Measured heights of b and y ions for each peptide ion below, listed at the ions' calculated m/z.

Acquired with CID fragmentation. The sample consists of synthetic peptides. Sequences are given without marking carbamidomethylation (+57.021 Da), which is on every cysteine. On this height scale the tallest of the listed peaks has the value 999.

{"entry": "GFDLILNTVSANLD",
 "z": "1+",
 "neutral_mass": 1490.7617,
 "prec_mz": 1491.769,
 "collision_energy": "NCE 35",
 "mz_array": [1358.7314, 973.5353, 1131.6045, 1245.6473, 946.4840, 1060.5674, 874.4669, 773.4192, 833.4000, 659.3763, 719.3570, 546.2922, 1059.5681, 1172.6521, 519.2409, 1287.6791],
 "intensity_array": [999, 210, 190, 180, 100, 70, 60, 50, 50, 40, 30, 20, 20, 20, 10, 10],
 "ion": ["b13", "b9", "b11", "b12", "y9", "b10", "b8", "b7", "y8", "b6", "y7", "b5", "y10", "y11", "y5", "y12"]}

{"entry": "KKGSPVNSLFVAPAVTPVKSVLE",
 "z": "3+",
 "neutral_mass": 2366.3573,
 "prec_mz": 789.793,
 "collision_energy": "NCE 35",
 "mz_array": [1054.1173, 614.8561, 1139.6670, 748.4352, 1110.6594, 570.3372, 771.4611, 1228.7048, 872.5088, 698.9010, 579.3375, 1056.0909, 605.8557, 663.3824, 971.5771, 897.0197, 798.4468, 1004.5831, 261.1445, 529.8033, 1157.6677, 1210.7042, 1058.5994, 575.3399, 597.3719, 728.9241, 1042.6143, 1120.1384, 456.2691, 655.3900, 674.4083, 711.4148, 911.5309, 961.0671, 1309.7726, 401.2507, 984.0642],
 "intensity_array": [999, 599, 470, 440, 440, 410, 340, 250, 240, 200, 190, 190, 180, 120, 120, 110, 100, 90, 80, 70, 70, 60, 40, 30, 30, 30, 30, 30, 20, 20, 20, 20, 20, 20, 20, 10, 10],
 "ion": ["b21 2+", "b12 2+", "y11", "b15 2+", "b22 2+", "y11 2+", "y7", "b12", "y8", "b14 2+", "b11 2+", "y21 2+", "y12 2+", "b13 2+", "y9", "b18 2+", "b8", "b20 2+", "y2", "b10 2+", "b11", "y12", "b10", "y5", "b6", "y14 2+", "y10", "y22 2+", "b9 2+", "y13 2+", "y6", "b7", "b9", "b19 2+", "y13", "b4", "y19 2+"]}

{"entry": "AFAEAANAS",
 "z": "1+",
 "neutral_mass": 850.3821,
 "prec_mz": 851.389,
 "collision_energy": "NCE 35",
 "mz_array": [746.3468, 675.3097, 561.2667, 490.2296, 562.2467, 633.2839, 433.2041, 419.1925, 780.3522],
 "intensity_array": [999, 170, 140, 90, 60, 40, 30, 20, 10],
 "ion": ["b8", "b7", "b6", "b5", "y6", "y7", "y5", "b4", "y8"]}

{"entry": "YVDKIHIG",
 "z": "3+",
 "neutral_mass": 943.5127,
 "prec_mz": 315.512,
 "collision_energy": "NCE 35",
 "mz_array": [391.2320, 341.6978, 310.1761, 378.1660, 284.1843, 263.1390, 189.1234, 439.2664, 220.1368, 326.1823, 435.2476],
 "intensity_array": [999, 509, 250, 120, 110, 80, 50, 30, 20, 20, 20],
 "ion": ["y7 2+", "y6 2+", "b5 2+", "b3", "y5 2+", "b2", "y2", "y4", "y4 2+", "y3", "b7 2+"]}

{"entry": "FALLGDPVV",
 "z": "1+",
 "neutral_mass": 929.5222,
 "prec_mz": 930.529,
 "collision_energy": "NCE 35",
 "mz_array": [813.4505, 617.3293, 599.3399, 712.4240, 486.2558, 314.2074, 445.2809, 332.1969, 429.2344, 783.4611, 502.3024, 714.3821],
 "intensity_array": [999, 899, 330, 260, 130, 90, 80, 70, 70, 50, 30, 30],
 "ion": ["b8", "b6", "y6", "y7", "y5", "y3", "b4", "b3", "y4", "y8", "b5", "b7"]}

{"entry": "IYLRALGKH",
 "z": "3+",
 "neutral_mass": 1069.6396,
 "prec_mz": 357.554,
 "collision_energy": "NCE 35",
 "mz_array": [397.7534, 479.2851, 156.0768, 277.1547, 458.2924, 341.1932, 730.4610],
 "intensity_array": [999, 559, 200, 160, 80, 60, 10],
 "ion": ["y7 2+", "y8 2+", "y1", "b2", "b8 2+", "y3", "b6"]}

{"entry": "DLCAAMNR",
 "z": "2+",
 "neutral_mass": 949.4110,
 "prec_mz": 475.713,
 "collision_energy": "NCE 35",
 "mz_array": [361.6573, 562.2766, 722.3073, 389.1489, 420.2024, 460.1860, 491.2395, 531.2231, 229.1183, 289.1619, 662.2637, 175.1190, 418.1993, 246.1234, 776.3066, 281.6419],
 "intensity_array": [999, 765, 500, 383, 340, 330, 330, 276, 191, 128, 106, 74, 64, 53, 32, 21],
 "ion": ["y6 2+", "y5", "y6", "b3", "y3", "b4", "y4", "b5", "b2", "y2", "b6", "y1", "y7 2+", "y4 2+", "b7", "y5 2+"]}

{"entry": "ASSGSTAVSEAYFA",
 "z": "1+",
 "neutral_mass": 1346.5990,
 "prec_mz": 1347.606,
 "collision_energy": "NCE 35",
 "mz_array": [1258.5586, 1189.5371, 877.3898, 661.3151, 1276.5692, 1111.4902, 687.2985, 786.3668, 748.3472, 948.4269, 562.2467, 857.4039, 958.4517, 1102.5051, 491.2096, 1045.4836],
 "intensity_array": [999, 140, 130, 120, 90, 60, 50, 50, 40, 40, 30, 30, 30, 30, 20, 20],
 "ion": ["b13", "y12", "b10", "b8", "y13", "b12", "y6", "y7", "b9", "b11", "b7", "y8", "y9", "y11", "b6", "y10"]}

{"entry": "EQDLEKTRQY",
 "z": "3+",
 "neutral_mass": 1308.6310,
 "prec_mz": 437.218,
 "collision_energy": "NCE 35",
 "mz_array": [469.2587, 526.7722, 412.7167, 348.1954, 567.2885, 422.7060, 182.0812, 564.7858, 466.2408],
 "intensity_array": [999, 687, 562, 437, 250, 187, 125, 125, 62],
 "ion": ["y7 2+", "y8 2+", "y6 2+", "y5 2+", "y4", "b7 2+", "y1", "b9 2+", "y3"]}

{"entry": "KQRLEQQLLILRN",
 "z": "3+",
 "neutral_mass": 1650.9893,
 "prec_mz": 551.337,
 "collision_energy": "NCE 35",
 "mz_array": [628.4141, 515.3300, 512.7985, 762.4545, 741.4981, 569.3406, 402.2459, 456.2565, 392.2272, 499.3113, 655.3886, 625.8826, 698.4252, 760.4752, 869.5567, 413.2619, 783.4471, 682.4246, 263.6766, 526.3460, 289.1619, 328.1979, 563.8326, 911.5057, 1024.5898, 257.1608, 371.2527],
 "intensity_array": [999, 745, 440, 339, 322, 305, 288, 288, 254, 254, 169, 152, 135, 102, 102, 85, 85, 68, 51, 51, 34, 34, 34, 34, 34, 17, 17],
 "ion": ["y5", "y4", "b8 2+", "y12 2+", "y6", "b9 2+", "y3", "b7 2+", "b6 2+", "y8 2+", "b5", "b10 2+", "y11 2+", "b12 2+", "y7", "b3", "b6", "b11 2+", "b4 2+", "b4", "y2", "b5 2+", "y9 2+", "b7", "b8", "b2", "y6 2+"]}

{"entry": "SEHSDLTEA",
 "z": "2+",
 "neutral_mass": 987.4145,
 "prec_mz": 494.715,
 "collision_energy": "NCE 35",
 "mz_array": [450.1907, 441.1729, 770.3315, 669.2839, 219.0975, 899.3741, 320.1452, 385.6694, 386.6772, 556.1998, 433.2293, 772.3472, 451.1985],
 "intensity_array": [999, 729, 260, 90, 70, 70, 50, 40, 40, 40, 30, 30, 20],
 "ion": ["b8 2+", "b4", "b7", "b6", "y2", "b8", "y3", "b7 2+", "y7 2+", "b5", "y4", "y7", "y8 2+"]}

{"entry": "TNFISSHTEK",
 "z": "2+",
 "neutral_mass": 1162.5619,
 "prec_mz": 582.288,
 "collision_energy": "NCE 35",
 "mz_array": [688.3260, 801.4101, 948.4785, 363.1663, 216.0979, 474.7429, 601.2940, 377.2031, 531.7643, 1017.4636, 476.2504, 514.2620, 787.3734, 888.4210, 563.2824, 276.1554, 344.6667, 509.2354, 401.2087],
 "intensity_array": [999, 672, 672, 509, 345, 345, 254, 145, 145, 145, 127, 127, 109, 91, 54, 36, 36, 36, 18],
 "ion": ["y6", "y7", "y8", "b3", "b2", "y8 2+", "y5", "y3", "y9 2+", "b9", "b4", "y4", "b7", "b8", "b5", "y2", "y6 2+", "b9 2+", "y7 2+"]}

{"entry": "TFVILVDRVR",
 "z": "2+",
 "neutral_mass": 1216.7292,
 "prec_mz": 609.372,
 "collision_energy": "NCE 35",
 "mz_array": [430.2885, 348.1918, 249.1234, 574.3599, 461.2758, 485.3138, 788.4553, 1043.6248, 274.1874, 545.3154, 757.4679, 944.5564, 435.7796, 644.3839, 673.4283, 558.8480, 870.5519, 379.2376, 175.1190, 472.7818, 322.6956, 522.3160, 969.6204],
 "intensity_array": [999, 320, 300, 260, 230, 220, 220, 220, 190, 150, 140, 140, 130, 120, 100, 90, 90, 70, 50, 40, 30, 30, 20],
 "ion": ["y3", "b3", "b2", "b5", "b4", "y8 2+", "b7", "b9", "y2", "y4", "y6", "b8", "y7 2+", "y5", "b6", "y9 2+", "y7", "y6 2+", "y1", "b8 2+", "y5 2+", "b9 2+", "y8"]}